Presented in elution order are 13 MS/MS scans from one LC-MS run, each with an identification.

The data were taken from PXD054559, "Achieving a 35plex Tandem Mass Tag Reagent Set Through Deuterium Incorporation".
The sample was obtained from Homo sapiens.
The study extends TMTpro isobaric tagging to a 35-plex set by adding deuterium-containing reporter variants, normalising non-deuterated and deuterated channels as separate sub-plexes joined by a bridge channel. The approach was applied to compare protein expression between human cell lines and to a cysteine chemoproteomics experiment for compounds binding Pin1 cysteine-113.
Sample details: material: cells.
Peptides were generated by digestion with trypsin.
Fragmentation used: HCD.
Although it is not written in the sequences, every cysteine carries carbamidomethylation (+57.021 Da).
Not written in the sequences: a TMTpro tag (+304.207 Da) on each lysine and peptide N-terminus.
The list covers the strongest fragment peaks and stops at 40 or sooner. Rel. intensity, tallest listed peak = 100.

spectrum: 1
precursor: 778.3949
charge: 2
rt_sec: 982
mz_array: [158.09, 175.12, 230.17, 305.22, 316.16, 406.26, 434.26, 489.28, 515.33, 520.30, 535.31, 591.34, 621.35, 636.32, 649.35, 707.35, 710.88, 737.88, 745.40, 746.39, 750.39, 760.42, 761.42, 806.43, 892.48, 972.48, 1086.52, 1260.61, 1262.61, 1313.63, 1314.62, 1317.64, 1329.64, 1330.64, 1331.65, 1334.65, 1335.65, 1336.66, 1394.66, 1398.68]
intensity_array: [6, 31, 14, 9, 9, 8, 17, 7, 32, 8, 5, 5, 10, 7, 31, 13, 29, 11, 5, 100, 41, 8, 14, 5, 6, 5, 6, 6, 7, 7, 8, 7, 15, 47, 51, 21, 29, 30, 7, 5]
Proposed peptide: TNATNNM(ox)NLSR
Estimated probability: 90%
Measured neutral mass: 1554.775 Da
Interpreted peaks: 746.39 is p-CH4SO 2+ | 175.12 is y1 | 305.22 is whole tag | 406.26 is b1 | 520.30 is b2 | 489.28 is y4 | 636.32 is y5 | 1086.52 is y10-CH4SO | 158.09 is y1-NH3 | 806.43 is b5 | 972.48 is y9-CH4SO | 591.34 is b3

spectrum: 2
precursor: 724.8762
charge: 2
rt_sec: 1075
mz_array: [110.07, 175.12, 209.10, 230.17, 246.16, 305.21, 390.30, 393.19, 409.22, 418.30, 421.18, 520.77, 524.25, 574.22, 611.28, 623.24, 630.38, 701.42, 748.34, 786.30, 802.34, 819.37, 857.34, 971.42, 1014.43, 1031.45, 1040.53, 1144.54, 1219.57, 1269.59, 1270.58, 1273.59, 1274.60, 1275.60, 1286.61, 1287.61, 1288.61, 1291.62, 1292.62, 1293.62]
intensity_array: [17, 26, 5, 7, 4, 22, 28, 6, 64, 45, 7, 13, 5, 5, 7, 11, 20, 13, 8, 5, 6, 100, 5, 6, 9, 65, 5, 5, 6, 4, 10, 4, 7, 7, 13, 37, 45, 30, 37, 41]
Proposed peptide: LPDAHSDYAR
Estimated probability: 99%
Measured neutral mass: 1447.738 Da
Interpreted peaks: 819.37 is y7 | 1031.45 is y9 | 409.22 is y3 | 418.30 is b1 | 390.30 is a1 | 175.12 is y1 | 305.21 is whole tag | 630.38 is b3 | 110.07 is immonium H | 520.77 is b7 2+ | 701.42 is b4 | 623.24 is int PDAHSD | 1014.43 is y9-NH3 | 748.34 is y6 | 421.18 is int PDAH | 611.28 is y5 | 802.34 is y7-NH3 | 524.25 is y4 | 1040.53 is b7 | 209.10 is int AH | 246.16 is y2

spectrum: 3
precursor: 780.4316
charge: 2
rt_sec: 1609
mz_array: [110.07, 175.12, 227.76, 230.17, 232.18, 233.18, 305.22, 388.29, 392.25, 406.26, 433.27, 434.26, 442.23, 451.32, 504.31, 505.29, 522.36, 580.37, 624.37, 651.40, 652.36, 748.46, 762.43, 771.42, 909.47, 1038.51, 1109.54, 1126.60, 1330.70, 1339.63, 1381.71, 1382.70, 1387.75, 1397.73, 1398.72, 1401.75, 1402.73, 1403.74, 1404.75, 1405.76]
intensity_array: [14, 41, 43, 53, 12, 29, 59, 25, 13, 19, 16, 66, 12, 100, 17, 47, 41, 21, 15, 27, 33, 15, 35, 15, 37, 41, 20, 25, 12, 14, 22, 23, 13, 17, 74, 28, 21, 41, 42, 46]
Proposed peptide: EAFEQEAK
Estimated probability: 95%
Measured neutral mass: 1558.849 Da
Interpreted peaks: 451.32 is y1 | 434.26 is b1 | 305.22 is whole tag | 505.29 is b2 | 1038.51 is b6 | 522.36 is y2 | 909.47 is b5 | 762.43 is y4-NH3 | 652.36 is b3 | 651.40 is y3 | 1126.60 is y7 | 1109.54 is b7 | 406.26 is a1 | 624.37 is a3 | 771.42 is p-H2O 2+

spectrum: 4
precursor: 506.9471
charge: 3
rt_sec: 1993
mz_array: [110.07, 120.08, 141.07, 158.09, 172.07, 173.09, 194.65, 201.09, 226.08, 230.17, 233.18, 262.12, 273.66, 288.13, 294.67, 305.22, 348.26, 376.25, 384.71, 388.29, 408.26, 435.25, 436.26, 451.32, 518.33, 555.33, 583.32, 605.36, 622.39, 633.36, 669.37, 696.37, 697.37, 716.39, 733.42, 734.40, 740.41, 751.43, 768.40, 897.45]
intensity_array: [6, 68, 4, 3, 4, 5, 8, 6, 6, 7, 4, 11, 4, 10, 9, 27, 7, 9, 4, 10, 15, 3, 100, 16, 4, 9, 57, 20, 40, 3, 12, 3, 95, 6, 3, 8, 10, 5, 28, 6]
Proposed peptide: MFNAENGK
Estimated probability: 99%
Measured neutral mass: 1517.819 Da
Interpreted peaks: 436.26 is b1 | 697.37 is b3 | 120.08 is immonium F | 583.32 is b2 | 622.39 is y3 | 768.40 is b4 | 305.22 is whole tag | 605.36 is y3-NH3 | 451.32 is y1 | 408.26 is a1 | 669.37 is a3 | 262.12 is int FN | 740.41 is a4 | 555.33 is a2 | 734.40 is y4-NH3 | 201.09 is int AE | 897.45 is b5 | 173.09 is int AE-CO | 751.43 is y4 | 172.07 is int NG | 733.42 is y4-H2O

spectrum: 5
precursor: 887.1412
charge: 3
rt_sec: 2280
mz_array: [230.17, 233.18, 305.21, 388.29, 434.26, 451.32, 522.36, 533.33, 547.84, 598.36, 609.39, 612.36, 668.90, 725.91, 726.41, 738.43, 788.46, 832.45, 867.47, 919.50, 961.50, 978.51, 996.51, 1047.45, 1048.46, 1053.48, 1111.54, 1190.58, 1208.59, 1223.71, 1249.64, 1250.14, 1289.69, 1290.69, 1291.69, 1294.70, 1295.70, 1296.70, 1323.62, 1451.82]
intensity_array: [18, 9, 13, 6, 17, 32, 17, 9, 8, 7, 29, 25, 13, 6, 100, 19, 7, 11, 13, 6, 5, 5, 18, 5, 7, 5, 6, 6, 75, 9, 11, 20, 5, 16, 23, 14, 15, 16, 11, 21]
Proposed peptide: EVKEEIDPDEEESAK
Estimated probability: 99%
Measured neutral mass: 2658.402 Da
Interpreted peaks: 726.41 is b7 2+ | 1208.59 is y8 | 451.32 is y1 | 609.39 is y3 | 612.36 is b5 2+ | 1451.82 is b7 | 738.43 is y4 | 996.51 is y6 | 434.26 is b1 | 522.36 is y2 | 305.21 is whole tag | 867.47 is y5 | 668.90 is b6 2+ | 832.45 is b9 2+ | 1323.62 is y9 | 1223.71 is b5 | 533.33 is b2 | 547.84 is b4 2+ | 1111.54 is y7 | 1190.58 is y8-H2O | 978.51 is y6-H2O | 961.50 is b11 2+

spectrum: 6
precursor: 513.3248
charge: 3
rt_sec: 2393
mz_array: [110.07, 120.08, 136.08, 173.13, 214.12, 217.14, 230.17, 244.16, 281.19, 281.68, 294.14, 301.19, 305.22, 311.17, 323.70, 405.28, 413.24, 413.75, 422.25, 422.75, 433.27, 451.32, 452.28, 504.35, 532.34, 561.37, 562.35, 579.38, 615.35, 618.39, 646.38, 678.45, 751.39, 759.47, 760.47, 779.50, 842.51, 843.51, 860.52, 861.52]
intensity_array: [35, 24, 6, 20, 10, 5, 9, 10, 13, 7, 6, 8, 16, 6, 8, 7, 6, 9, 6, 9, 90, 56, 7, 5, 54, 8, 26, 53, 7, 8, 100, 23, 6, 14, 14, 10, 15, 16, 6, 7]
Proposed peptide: QVNITVQK
Estimated probability: 99%
Measured neutral mass: 1536.953 Da
Interpreted peaks: 646.38 is b3 | 433.27 is b1 | 451.32 is y1 | 532.34 is b2 | 579.38 is y2 | 562.35 is y2-NH3 | 678.45 is y3 | 305.22 is whole tag | 843.51 is b5-H2O 13C | 842.51 is b5-H2O | 759.47 is b4 | 214.12 is int VN | 779.50 is y4 | 561.37 is y2-H2O | 618.39 is a3 | 405.28 is a1 | 281.68 is y2-NH3 2+ | 861.52 is b5 13C | 860.52 is b5 | 504.35 is a2

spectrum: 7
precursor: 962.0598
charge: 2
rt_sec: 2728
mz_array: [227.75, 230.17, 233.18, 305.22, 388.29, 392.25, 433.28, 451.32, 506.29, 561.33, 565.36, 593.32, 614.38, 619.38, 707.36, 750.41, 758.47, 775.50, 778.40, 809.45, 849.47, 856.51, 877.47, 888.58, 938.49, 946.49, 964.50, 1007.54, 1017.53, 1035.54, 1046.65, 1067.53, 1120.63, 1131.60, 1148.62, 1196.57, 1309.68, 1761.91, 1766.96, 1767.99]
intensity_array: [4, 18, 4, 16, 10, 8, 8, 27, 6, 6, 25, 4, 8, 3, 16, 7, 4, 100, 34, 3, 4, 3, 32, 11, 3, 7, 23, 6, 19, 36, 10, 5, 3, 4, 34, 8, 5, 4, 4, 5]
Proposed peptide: SNSNAVSAIPINK
Estimated probability: 99%
Measured neutral mass: 1922.105 Da
Interpreted peaks: 775.50 is y4 | 1035.54 is b8 | 1148.62 is b9 | 778.40 is b5 | 877.47 is b6 | 451.32 is y1 | 565.36 is y2 | 964.50 is b7 | 1017.53 is b8-H2O | 707.36 is b4 | 305.22 is whole tag | 888.58 is y5 | 1046.65 is y7 | 392.25 is b1 | 946.49 is b7-H2O | 750.41 is a5 | 506.29 is b2 | 1007.54 is a8 | 849.47 is a6 | 1131.60 is b9-NH3 | 758.47 is y4-NH3 | 593.32 is b3 | 1120.63 is a9

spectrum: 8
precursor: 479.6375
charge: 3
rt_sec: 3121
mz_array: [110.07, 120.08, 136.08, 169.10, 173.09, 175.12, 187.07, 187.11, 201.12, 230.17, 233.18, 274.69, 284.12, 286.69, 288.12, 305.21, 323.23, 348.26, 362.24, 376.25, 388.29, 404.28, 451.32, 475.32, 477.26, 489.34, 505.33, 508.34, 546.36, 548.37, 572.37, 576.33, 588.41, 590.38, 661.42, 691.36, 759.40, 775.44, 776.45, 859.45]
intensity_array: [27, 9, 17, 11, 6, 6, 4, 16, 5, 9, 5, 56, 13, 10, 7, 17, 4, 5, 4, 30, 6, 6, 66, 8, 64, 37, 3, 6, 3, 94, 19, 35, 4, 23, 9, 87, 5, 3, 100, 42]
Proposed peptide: ALTADLPK
Estimated probability: 99%
Measured neutral mass: 1435.891 Da
Interpreted peaks: 776.45 is b5 | 548.37 is y2 | 451.32 is y1 | 274.69 is y2 2+ | 489.34 is b2 | 376.25 is b1 | 590.38 is b3 | 572.37 is b3-H2O | 305.21 is whole tag | 661.42 is b4 | 288.12 is int TAD | 173.09 is int TA | 348.26 is a1 | 187.07 is int AD

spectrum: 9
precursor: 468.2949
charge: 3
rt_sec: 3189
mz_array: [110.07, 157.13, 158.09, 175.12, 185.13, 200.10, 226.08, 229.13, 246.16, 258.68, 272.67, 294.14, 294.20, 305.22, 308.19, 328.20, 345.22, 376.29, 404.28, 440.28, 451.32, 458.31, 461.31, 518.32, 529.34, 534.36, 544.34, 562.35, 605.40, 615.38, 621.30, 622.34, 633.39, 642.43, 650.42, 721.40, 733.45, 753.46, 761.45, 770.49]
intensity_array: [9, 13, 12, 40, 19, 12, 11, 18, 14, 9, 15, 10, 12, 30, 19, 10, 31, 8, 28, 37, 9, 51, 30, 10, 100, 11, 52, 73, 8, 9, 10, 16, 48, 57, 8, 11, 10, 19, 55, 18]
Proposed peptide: VGTAQLALVAR
Estimated probability: 99%
Measured neutral mass: 1401.863 Da
Interpreted peaks: 529.34 is y5 | 562.35 is b3 | 642.43 is y6 | 761.45 is b5 | 544.34 is b3-H2O | 458.31 is y4 | 633.39 is b4 | 175.12 is y1 | 345.22 is y3 | 305.22 is whole tag | 461.31 is b2 | 404.28 is b1 | 185.13 is int LA | 753.46 is y7-NH3 | 229.13 is y2-NH3 | 770.49 is y7 | 246.16 is y2 | 157.13 is int LA-CO | 200.10 is int AQ | 158.09 is y1-NH3 | 534.36 is a3 | 328.20 is y3-NH3 | 733.45 is a5 | 615.38 is b4-H2O | 376.29 is a1 | 605.40 is a4

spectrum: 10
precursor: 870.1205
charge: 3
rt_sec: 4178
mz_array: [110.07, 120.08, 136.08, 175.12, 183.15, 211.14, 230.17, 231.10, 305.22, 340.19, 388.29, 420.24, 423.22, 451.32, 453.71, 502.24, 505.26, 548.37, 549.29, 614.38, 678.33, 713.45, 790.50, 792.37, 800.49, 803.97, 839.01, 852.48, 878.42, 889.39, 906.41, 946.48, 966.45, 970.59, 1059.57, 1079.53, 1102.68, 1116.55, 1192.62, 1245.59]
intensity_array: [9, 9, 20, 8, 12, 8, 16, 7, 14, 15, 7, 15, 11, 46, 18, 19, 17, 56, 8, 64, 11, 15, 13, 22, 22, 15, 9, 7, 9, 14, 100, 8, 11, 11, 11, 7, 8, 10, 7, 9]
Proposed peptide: DEENNPLETEYGLSVYK
Estimated probability: 90%
Measured neutral mass: 2607.340 Da
Interpreted peaks: 906.41 is b5 | 614.38 is y2 | 451.32 is y1 | 792.37 is b4 | 800.49 is y4 | 136.08 is immonium Y | 340.19 is int PLE | 420.24 is b1 | 713.45 is y3 | 889.39 is b5-NH3 | 305.22 is whole tag | 183.15 is int PL-CO | 678.33 is b3 | 970.59 is y6 | 1116.55 is b7 | 1245.59 is b8 | 878.42 is a5 | 549.29 is b2 | 211.14 is int PL | 231.10 is int ET

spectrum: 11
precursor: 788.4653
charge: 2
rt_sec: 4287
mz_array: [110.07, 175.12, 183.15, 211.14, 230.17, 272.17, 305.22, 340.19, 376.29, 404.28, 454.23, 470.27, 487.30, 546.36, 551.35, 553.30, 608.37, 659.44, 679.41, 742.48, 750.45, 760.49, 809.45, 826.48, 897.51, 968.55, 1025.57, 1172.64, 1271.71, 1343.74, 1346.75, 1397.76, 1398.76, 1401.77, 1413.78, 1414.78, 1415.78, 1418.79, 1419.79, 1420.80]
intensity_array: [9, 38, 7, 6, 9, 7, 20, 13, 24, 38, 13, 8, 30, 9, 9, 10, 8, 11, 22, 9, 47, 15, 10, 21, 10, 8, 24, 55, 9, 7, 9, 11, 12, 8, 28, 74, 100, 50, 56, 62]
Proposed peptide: VFGAAPLENVVR
Estimated probability: 99%
Measured neutral mass: 1574.916 Da
Interpreted peaks: 1172.64 is y11 | 750.45 is b5 | 404.28 is b1 | 175.12 is y1 | 487.30 is y4 | 1025.57 is y10 | 376.29 is a1 | 679.41 is b4 | 826.48 is y7 | 305.22 is whole tag | 454.23 is int PLEN | 340.19 is int PLE | 897.51 is y8 | 553.30 is int PLENV | 809.45 is y7-NH3 | 551.35 is b2 | 608.37 is b3 | 968.55 is y9 | 470.27 is y4-NH3

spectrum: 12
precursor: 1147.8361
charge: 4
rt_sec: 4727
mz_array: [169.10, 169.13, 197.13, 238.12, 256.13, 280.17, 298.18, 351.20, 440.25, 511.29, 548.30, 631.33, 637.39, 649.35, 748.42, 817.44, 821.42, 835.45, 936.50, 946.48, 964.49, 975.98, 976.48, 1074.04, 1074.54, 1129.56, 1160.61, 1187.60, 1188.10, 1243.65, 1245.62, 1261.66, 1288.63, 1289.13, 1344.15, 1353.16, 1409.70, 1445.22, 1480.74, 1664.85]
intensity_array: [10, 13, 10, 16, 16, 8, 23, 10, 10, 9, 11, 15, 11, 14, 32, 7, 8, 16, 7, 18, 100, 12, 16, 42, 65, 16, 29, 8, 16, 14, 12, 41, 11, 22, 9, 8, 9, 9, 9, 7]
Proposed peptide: QDTVSEPVTPASLAALQSDVQPVGHDYVEEVRNDEGK
Estimated probability: 90%
Measured neutral mass: 4587.315 Da
Interpreted peaks: 964.49 is b6 | 1074.54 is y16 2+ 13C | 1074.04 is y16 2+ | 1261.66 is b9 | 748.42 is b4 | 1160.61 is b8 | 298.18 is int PVT | 1289.13 is y20 2+ 13C | 946.48 is b6-H2O | 1188.10 is y18 2+ 13C | 835.45 is b5 | 256.13 is int PAS | 976.48 is y14 2+ 13C | 1129.56 is y17-NH3 2+ | 238.12 is int PAS-H2O | 631.33 is b3-H2O | 1243.65 is b9-H2O | 649.35 is b3 | 169.13 is int PV-CO | 975.98 is y14 2+ | 637.39 is y3 | 1288.63 is y20 2+ | 548.30 is b2 | 440.25 is int PASLA | 197.13 is int PV | 169.10 is int PA | 1344.15 is y21-NH3 2+ | 511.29 is int PASLAA | 1187.60 is y18 2+ | 280.17 is int PVT-H2O | 821.42 is y11 2+ | 936.50 is a6 | 817.44 is b5-H2O

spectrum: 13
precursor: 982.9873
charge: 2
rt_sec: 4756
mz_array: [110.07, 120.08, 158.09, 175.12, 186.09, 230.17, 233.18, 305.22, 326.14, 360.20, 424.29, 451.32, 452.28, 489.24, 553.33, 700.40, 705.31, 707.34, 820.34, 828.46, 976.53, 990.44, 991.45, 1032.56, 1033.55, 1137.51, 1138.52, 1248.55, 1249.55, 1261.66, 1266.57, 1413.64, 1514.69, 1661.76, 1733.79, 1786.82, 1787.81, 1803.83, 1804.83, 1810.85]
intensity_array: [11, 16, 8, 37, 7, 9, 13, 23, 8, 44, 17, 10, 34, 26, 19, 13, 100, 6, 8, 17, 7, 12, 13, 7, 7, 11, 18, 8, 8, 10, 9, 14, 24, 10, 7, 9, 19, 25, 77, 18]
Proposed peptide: FTFQFGLDSEEGQR
Estimated probability: 99%
Measured neutral mass: 1963.960 Da
Interpreted peaks: 705.31 is y6 | 360.20 is y3 | 175.12 is y1 | 452.28 is b1 | 489.24 is y4 | 305.22 is whole tag | 553.33 is b2 | 828.46 is b4 | 424.29 is a1 | 120.08 is immonium F | 991.45 is y9 13C | 700.40 is b3 | 990.44 is y9 | 1137.51 is y10 | 158.09 is y1-NH3 | 820.34 is y7 | 1249.55 is y11-NH3 13C | 1248.55 is y11-NH3 | 1033.55 is b6 13C | 186.09 is int GQ | 1032.56 is b6